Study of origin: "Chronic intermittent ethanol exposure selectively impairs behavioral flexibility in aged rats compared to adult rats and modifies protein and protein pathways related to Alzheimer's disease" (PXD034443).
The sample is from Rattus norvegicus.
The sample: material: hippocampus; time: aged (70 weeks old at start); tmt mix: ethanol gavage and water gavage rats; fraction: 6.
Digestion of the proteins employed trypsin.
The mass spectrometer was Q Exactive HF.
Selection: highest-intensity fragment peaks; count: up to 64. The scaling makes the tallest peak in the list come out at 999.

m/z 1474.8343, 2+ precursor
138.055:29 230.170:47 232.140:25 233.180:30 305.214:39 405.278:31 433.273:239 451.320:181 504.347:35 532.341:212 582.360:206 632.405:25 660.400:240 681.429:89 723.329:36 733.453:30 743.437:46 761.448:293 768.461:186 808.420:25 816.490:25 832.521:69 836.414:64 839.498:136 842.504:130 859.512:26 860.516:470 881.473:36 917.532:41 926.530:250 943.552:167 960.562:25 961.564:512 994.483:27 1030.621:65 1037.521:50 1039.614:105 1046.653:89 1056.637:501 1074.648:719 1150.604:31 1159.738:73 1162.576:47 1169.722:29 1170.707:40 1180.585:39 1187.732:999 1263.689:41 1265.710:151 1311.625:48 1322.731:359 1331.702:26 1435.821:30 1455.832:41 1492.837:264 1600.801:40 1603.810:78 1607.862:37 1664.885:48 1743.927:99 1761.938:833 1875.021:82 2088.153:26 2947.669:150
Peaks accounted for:
451.320	y1 +K(+304.21)
582.360	y2 +M
681.429	y3 +V
768.461	y4 +S
839.498	y5 +A
926.530	y6 +S
1039.614	y7 +I
1265.710	y9 +PE
1322.731	y10 +G
1435.821	y11 +I
1492.837	y12 +G
1607.862	y13 +D
1664.885	y14 +G
1761.938	y15 +P
881.473	y15^2
1875.021	y16 +I
433.273	b1 +(+304.21)-Q
532.341	b2 +V
660.400	b3 +Q
761.448	b4 +T
860.516	b5 +V
961.564	b6 +T
1074.648	b7 +L
1187.732	b8 +I
1743.927	y15-18
743.437	b4-18
842.504	b5-18
943.552	b6-18
1056.637	b7-18
1169.722	b8-18
1170.707	b8-17
405.278	a1
504.347	a2
632.405	a3
733.453	a4
832.521	a5
1046.653	a7
1159.738	a8
305.214	tag ion
Leading candidate: (+304.21)-QVQTVTLIPGDGIGPEISASVMK(+304.21) [0.99]
Mods: a TMTpro tag on the N-terminus and a TMTpro tag on K23
Monoisotopic mass: 2947.6549 Da
Precursor mass error: -0.3 ppm
Intensity explained: 88%
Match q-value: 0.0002
Taxon: Rattus norvegicus
Measured neutral mass: 2947.654 Da